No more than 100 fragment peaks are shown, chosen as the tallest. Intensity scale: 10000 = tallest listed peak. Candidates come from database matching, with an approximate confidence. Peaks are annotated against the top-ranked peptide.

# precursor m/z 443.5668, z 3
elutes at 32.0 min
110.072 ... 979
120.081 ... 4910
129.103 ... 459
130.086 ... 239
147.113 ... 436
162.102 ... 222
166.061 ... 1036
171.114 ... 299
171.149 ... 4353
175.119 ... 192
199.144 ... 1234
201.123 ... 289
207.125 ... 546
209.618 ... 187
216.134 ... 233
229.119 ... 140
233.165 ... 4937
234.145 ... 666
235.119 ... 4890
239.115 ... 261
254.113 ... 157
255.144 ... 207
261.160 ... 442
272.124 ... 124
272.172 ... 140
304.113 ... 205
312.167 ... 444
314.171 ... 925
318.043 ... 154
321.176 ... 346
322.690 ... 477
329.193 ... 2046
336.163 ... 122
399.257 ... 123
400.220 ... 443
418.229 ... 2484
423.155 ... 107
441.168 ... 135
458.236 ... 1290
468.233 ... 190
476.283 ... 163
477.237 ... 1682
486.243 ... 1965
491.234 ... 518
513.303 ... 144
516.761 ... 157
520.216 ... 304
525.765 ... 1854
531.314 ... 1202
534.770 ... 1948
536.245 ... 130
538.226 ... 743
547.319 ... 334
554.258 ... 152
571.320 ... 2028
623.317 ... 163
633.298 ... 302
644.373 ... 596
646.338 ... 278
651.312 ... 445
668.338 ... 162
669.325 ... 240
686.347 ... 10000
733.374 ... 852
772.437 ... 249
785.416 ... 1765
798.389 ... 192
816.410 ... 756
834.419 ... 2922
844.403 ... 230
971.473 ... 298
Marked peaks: {"110.072": "imm(H)", "120.081": "imm(F)", "129.103": "y1-H2O", "130.086": "y1-NH3", "147.113": "y1", "201.123": "internal DL-CO", "207.125": "internal PH-CO", "209.618": "y4++", "216.134": "y2-H2O", "229.119": "internal DL", "233.165": "a2", "234.145": "y2", "235.119": "internal PH", "239.115": "internal HT", "254.113": "internal PSS-H2O", "261.160": "b2", "272.124": "internal PSS", "304.113": "internal TSD", "321.176": "y3", "400.220": "y4-H2O", "418.229": "y4", "477.237": "y9-H2O++", "486.243": "y9++", "513.303": "y5-H2O", "525.765": "y10-H2O++", "531.314": "y5", "534.770": "y10++", "538.226": "internal PHTSD", "646.338": "y6", "651.312": "internal PHTSDL", "733.374": "y7", "816.410": "y8-H2O", "834.419": "y8", "971.473": "y9"}
Putative IDs:
1. FIPHTSDLPSSK, probability 99%
Modified residues: none
Chemical formula: C60H93N15O19
Monoisotopic mass: 1327.6772 Da
Explained intensity: 55%
Protein match: WW domain-binding protein 4 (WBP4, O75554)
Protein's organism: Homo sapiens
Observed mass: 1327.679 Da
Stretches of unproven order: F1-I2

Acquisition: Taxonomy: Homo sapiens. The experiment used HCD for fragmentation.